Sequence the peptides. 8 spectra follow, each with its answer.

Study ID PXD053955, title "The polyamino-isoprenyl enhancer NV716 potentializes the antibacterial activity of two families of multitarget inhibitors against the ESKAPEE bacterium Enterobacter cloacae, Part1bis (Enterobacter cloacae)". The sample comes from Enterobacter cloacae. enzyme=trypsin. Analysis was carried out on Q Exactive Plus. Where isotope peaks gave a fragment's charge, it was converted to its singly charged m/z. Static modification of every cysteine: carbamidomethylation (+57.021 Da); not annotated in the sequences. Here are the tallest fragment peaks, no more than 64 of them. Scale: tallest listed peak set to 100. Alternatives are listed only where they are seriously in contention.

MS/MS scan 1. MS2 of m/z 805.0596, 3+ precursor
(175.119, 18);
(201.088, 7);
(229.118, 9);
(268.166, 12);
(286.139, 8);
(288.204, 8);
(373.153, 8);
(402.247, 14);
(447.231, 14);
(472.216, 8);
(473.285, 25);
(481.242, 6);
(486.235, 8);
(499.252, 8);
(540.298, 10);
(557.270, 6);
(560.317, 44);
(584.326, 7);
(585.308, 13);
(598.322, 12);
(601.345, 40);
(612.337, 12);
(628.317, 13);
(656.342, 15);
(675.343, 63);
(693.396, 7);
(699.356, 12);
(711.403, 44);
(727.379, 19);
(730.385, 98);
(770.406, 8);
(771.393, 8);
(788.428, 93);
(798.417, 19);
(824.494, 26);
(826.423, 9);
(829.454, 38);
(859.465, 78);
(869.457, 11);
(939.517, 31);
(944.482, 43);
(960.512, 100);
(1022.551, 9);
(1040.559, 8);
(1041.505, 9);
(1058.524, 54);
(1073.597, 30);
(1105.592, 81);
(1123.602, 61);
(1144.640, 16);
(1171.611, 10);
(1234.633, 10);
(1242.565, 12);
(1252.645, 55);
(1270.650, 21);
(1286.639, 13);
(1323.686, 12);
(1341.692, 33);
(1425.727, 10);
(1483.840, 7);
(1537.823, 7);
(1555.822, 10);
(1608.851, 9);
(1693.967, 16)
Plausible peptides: {"VGEWLAAAAEEDLNDVEQANLR": "very strong"}
Matched intensity: 32% | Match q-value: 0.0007 | Residues whose order the peaks leave open: V1-E3
Ion assignments:
  175.119 y1
  286.139 b3
  288.204 y2
  373.153 GEW internal
  402.247 y3
  472.216 b4
  473.285 y4
  486.235 GEWL internal
  585.308 b5
  601.345 y5
  656.342 b6
  727.379 b7
  730.385 y6
  798.417 b8
  829.454 y7
  869.457 b9
  944.482 y8
  1041.505 y9-NH3
  1058.524 y9
  1171.611 y10
  1242.565 b12
  1286.639 y11

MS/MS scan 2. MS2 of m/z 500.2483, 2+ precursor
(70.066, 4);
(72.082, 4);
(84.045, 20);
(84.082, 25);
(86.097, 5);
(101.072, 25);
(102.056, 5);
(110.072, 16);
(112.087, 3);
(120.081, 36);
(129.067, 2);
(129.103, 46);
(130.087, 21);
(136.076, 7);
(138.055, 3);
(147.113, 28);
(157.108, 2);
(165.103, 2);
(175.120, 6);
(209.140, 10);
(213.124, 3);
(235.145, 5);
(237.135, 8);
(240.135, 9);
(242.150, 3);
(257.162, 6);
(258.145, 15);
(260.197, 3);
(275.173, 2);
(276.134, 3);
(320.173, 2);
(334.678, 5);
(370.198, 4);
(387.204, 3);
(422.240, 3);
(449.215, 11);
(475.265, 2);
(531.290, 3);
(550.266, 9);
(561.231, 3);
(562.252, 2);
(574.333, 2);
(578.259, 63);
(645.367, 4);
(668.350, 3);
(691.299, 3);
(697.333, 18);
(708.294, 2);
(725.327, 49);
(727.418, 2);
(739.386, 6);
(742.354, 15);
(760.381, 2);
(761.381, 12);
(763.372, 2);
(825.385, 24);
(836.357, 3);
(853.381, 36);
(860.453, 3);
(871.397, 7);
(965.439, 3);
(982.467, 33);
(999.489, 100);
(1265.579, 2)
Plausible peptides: {"RYEEFQK": "very strong"}
Matched intensity: 73% | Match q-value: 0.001 | Residues whose order the peaks leave open: R1-Y2
Ion assignments:
  84.045 imm. E-H2O
  84.082 imm. K-NH3
  101.072 imm. Q
  102.056 imm. E
  112.087 imm. R-NH3
  120.081 imm. F
  129.103 y1-H2O
  130.087 y1-NH3
  136.076 imm. Y
  147.113 y1
  257.162 y2-H2O
  258.145 y2-NH3
  275.173 y2
  320.173 b2
  422.240 y3
  449.215 b3
  550.266 a4
  561.231 b4-NH3
  578.259 b4
  697.333 a5
  708.294 b5-NH3
  725.327 b5
  825.385 y6-H2O
  836.357 b6-NH3
  853.381 b6
  999.489 precursor

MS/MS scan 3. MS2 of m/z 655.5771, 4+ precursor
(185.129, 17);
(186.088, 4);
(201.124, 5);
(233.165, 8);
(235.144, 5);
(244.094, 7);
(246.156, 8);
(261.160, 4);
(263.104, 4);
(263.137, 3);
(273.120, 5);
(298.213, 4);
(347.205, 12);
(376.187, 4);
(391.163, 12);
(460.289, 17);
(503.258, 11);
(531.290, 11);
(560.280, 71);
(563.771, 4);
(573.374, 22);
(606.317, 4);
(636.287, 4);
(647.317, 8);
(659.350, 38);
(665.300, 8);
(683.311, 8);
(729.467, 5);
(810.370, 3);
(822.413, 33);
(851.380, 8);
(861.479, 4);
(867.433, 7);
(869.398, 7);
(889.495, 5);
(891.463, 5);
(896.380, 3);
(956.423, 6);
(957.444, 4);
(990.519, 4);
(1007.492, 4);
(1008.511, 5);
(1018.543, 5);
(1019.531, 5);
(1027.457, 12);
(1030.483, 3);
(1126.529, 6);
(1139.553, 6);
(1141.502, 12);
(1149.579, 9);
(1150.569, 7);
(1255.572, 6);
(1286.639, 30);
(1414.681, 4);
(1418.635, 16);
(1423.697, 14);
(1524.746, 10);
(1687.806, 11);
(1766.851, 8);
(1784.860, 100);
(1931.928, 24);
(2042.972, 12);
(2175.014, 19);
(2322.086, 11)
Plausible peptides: {"LALFDQFPYTHHMECGVLLTAR": "very strong"}
Matched intensity: 52% | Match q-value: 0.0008 | Residues whose order the peaks leave open: L1-A2, D5-Q6, G16-V17, A21-R22
Ion assignments:
  185.129 b2
  233.165 LF-CO internal
  244.094 DQ internal
  246.156 y2
  261.160 LF internal
  263.104 FD internal
  298.213 b3
  347.205 y3
  376.187 LFD internal
  391.163 FDQ internal
  460.289 y4
  573.374 y5
  636.287 PYTHH internal
  729.467 y7
  889.495 y8
  1018.543 y9
  1149.579 y10
  1286.639 y11
  1423.697 y12
  1524.746 y13
  1687.806 y14
  1766.851 y15-H2O
  1784.860 y15
  1931.928 y16
  2042.972 y17-NH3
  2175.014 y18
  2322.086 y19

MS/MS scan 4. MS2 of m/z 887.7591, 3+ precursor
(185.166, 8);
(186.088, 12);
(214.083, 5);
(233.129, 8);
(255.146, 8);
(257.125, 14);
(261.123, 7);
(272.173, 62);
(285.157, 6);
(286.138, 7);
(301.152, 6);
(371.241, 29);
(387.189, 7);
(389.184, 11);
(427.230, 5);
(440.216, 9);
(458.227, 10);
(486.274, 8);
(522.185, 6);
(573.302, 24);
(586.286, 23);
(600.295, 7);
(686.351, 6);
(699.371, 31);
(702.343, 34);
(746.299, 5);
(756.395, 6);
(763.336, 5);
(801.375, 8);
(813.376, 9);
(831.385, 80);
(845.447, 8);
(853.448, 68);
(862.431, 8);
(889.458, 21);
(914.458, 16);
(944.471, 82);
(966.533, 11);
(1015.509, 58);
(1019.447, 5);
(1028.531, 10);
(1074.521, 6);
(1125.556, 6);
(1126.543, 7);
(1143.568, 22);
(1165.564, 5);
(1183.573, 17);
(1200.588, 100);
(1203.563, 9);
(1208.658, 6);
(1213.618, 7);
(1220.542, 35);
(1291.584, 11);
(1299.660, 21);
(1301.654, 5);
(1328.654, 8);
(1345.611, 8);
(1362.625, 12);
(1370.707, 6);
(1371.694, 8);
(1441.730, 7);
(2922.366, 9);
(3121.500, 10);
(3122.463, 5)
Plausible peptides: {"AVDTAQIYDNEAAVGQAIEESDVPR": "very strong"}
Matched intensity: 72% | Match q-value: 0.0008 | Residues whose order the peaks leave open: A1-D3, D9-E11, P24-R25
Ion assignments:
  186.088 GQ internal
  255.146 y2-NH3
  257.125 GQA internal
  272.173 y2
  285.157 VGQ internal
  286.138 b3
  301.152 TAQ internal
  371.241 y3
  387.189 b4
  440.216 b5-H2O
  458.227 b5
  486.274 y4
  522.185 YDNE internal
  573.302 y5
  586.286 b6
  699.371 b7
  702.343 y6
  813.376 y7-H2O
  831.385 y7
  862.431 b8
  944.471 y8
  1015.509 y9
  1125.556 y10-H2O
  1126.543 y10-NH3
  1143.568 y10
  1183.573 y11-NH3
  1200.588 y11
  1220.542 b11
  1291.584 b12
  1299.660 y12
  1345.611 b13-NH3
  1362.625 b13
  1370.707 y13
  1441.730 y14

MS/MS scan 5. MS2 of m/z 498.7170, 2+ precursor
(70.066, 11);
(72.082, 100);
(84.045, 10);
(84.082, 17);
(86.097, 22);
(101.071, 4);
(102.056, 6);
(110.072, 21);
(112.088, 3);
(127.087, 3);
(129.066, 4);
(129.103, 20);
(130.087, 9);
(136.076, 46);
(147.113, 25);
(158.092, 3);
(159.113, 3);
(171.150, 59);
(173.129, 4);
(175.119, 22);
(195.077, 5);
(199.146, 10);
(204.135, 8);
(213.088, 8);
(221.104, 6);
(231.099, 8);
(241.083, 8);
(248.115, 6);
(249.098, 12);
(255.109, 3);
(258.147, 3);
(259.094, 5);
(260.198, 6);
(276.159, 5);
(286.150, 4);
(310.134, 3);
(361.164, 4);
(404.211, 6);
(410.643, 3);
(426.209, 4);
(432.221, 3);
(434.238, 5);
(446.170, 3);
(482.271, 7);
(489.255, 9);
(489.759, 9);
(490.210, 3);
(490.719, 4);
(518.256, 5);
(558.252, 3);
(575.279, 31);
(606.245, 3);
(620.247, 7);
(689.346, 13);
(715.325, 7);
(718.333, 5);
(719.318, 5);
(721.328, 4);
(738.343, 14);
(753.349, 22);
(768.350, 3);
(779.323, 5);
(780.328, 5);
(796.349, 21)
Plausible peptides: {"EEYGNGAEK": "very strong"}
Matched intensity: 33% | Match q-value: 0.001 | Residues whose order the peaks leave open: G6-A7
Ion assignments:
  84.045 imm. E-H2O
  84.082 imm. K-NH3
  102.056 a1
  129.103 y1-H2O
  130.087 y1-NH3
  136.076 imm. Y
  147.113 y1
  231.099 a2
  241.083 b2-H2O
  258.147 y2-H2O
  259.094 b2
  276.159 y2
  361.164 y7-NH3^2+
  404.211 y4
  490.210 precursor-NH3^2+
  518.256 y5
  558.252 y6-NH3
  575.279 y6
  721.328 y7-NH3
  738.343 y7

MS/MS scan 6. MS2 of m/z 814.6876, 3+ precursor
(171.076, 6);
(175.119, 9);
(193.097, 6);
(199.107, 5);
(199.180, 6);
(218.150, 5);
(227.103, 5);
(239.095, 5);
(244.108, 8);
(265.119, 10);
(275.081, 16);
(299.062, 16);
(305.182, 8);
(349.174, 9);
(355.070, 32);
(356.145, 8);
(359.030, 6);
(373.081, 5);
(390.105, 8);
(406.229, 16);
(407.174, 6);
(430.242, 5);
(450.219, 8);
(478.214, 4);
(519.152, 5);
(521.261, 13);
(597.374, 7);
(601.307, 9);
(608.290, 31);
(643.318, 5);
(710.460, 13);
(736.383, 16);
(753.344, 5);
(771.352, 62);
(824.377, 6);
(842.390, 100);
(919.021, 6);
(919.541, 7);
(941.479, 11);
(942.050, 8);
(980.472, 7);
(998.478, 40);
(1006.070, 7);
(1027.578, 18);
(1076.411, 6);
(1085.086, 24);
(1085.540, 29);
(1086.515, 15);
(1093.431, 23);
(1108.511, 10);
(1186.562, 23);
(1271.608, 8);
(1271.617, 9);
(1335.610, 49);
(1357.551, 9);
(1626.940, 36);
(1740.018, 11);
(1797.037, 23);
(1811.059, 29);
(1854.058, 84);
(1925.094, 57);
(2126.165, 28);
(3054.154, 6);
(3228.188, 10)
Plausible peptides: {"WGYANNDSGAGYTSGVAYSDTSAK": "very strong"}
Matched intensity: 34% | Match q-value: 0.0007 | Residues whose order the peaks leave open: W1-G2, N5-G11, G15-V16, A23-K24
Ion assignments:
  218.150 y2
  244.108 b2
  305.182 y3
  406.229 y4
  407.174 b3
  478.214 b4
  521.261 y5
  608.290 y6
  753.344 y7-H2O
  771.352 y7
  824.377 y8-H2O
  842.390 y8
  980.472 y10-H2O
  998.478 y10
  1076.411 b11-NH3
  1093.431 b11
  1186.562 y12
  1357.551 b13

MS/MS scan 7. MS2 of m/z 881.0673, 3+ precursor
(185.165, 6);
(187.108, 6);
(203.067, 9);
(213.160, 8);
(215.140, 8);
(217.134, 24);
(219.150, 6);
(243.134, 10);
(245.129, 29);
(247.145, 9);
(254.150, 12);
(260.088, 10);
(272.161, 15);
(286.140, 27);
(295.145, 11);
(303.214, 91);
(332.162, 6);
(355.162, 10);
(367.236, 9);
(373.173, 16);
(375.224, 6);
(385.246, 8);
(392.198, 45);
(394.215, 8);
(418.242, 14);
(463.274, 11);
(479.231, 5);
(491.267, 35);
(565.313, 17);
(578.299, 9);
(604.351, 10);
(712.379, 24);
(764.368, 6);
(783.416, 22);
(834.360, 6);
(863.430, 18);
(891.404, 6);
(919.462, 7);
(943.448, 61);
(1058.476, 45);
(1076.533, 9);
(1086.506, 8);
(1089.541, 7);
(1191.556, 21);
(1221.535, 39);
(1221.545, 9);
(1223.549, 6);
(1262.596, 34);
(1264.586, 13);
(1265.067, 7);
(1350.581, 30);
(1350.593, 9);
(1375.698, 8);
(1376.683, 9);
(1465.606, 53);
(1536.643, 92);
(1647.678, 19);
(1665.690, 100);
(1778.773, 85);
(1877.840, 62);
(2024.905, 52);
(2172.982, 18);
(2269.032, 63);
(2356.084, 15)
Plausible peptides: {"LGDSPFFVIEADEYDCAFFDKR": "very strong"}
Matched intensity: 83% | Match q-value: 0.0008 | Residues whose order the peaks leave open: L1-D3, P5-F6, K21-R22
Ion assignments:
  185.165 VI-CO internal
  203.067 DS internal
  213.160 VI internal
  215.140 IE-CO internal
  217.134 PF-CO internal
  219.150 FV-CO internal
  243.134 IE internal
  245.129 PF internal
  247.145 FV internal
  260.088 GDS internal
  286.140 b3
  295.145 FF internal
  303.214 y2
  332.162 SPF internal
  355.162 b4-H2O
  373.173 b4
  392.198 PFF internal
  394.215 FFV internal
  418.242 y3
  479.231 SPFF internal
  491.267 PFFV internal
  565.313 y4
  604.351 PFFVI internal
  712.379 y5
  764.368 b7
  783.416 y6
  863.430 b8
  943.448 y7
  1058.476 y8
  1221.535 y9
  1350.581 y10
  1465.606 y11
  1536.643 y12
  1647.678 y13-H2O
  1665.690 y13
  1778.773 y14
  1877.840 y15
  2024.905 y16
  2269.032 y18
  2356.084 y19

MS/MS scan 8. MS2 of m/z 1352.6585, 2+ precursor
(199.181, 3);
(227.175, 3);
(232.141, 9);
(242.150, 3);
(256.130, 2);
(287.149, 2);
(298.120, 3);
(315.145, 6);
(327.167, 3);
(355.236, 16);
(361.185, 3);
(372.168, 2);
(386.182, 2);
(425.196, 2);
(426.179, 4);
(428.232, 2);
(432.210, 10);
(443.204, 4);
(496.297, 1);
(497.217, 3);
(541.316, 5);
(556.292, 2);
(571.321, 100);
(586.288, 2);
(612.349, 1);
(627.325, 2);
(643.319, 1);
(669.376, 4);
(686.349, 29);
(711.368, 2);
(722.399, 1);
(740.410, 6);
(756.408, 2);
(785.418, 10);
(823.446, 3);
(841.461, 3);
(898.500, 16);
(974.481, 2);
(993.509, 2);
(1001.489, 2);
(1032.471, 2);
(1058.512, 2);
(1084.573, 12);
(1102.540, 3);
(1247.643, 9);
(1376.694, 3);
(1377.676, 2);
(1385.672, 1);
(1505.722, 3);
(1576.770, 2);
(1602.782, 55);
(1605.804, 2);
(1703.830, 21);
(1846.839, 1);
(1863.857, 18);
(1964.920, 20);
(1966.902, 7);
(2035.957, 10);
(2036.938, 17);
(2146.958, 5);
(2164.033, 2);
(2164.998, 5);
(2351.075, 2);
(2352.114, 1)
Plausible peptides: {"LLQWQATCTPEEYWLVDPLEGR": "very strong"}
Matched intensity: 82% | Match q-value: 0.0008 | Residues whose order the peaks leave open: P18-L19, G21-R22
Ion assignments:
  199.181 a2
  227.175 b2
  232.141 y2
  242.150 LQ internal
  287.149 QW-CO internal
  315.145 QW internal
  355.236 b3
  361.185 y3
  386.182 WQA internal
  428.232 LQW internal
  443.204 QWQ internal
  541.316 b4
  556.292 LQWQ internal
  571.321 y5
  669.376 b5
  686.349 y6
  722.399 b6-H2O
  740.410 b6
  785.418 y7
  823.446 b7-H2O
  841.461 b7
  898.500 y8
  1001.489 b8
  1084.573 y9
  1102.540 b9
  1247.643 y10
  1376.694 y11
  1505.722 y12
  1602.782 y13
  1703.830 y14
  1846.839 y15-NH3
  1863.857 y15
  1964.920 y16
  2035.957 y17
  2146.958 y18-NH3
  2164.033 y18